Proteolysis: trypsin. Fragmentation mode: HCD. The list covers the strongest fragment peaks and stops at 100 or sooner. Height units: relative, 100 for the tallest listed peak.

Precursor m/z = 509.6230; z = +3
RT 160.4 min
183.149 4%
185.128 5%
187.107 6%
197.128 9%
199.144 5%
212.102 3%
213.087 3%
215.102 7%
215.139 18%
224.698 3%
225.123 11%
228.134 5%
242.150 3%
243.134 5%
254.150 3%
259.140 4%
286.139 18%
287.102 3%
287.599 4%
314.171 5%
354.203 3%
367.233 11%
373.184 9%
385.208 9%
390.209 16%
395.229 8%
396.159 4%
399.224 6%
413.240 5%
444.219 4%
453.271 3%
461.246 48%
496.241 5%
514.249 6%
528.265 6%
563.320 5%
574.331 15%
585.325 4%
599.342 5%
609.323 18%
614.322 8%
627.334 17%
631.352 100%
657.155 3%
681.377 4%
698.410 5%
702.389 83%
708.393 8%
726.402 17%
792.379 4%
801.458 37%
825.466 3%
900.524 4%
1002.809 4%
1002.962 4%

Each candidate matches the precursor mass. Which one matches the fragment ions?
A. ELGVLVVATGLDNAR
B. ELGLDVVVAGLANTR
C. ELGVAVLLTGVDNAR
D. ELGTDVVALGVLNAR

It's B: ELGLDVVVAGLANTR.

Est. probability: 99%
Peak assignments: 390.209 = y3 | 461.246 = y4 | 574.331 = y5 | 631.352 = y6 | 702.389 = y7 | 801.458 = y8 | 900.524 = y9 | 243.134 = b2 | 413.240 = b4 | 528.265 = b5 | 627.334 = b6 | 726.402 = b7 | 825.466 = b8 | 259.140 = y2-NH3 | 373.184 = y3-NH3 | 444.219 = y4-NH3 | 614.322 = y6-NH3 | 225.123 = b2-H2O | 395.229 = b4-H2O | 609.323 = b6-H2O | 708.393 = b7-H2O | 215.139 = a2 | 599.342 = a6 | 698.410 = a7 | 185.128 = int. LA | 187.107 = int. DV-CO | 199.144 = int. VV | 215.102 = int. DV | 228.134 = int. VAG | 242.150 = int. AGL | 286.139 = int. GLD | 314.171 = int. DVV | 385.208 = int. GLDV | 399.224 = int. LGLD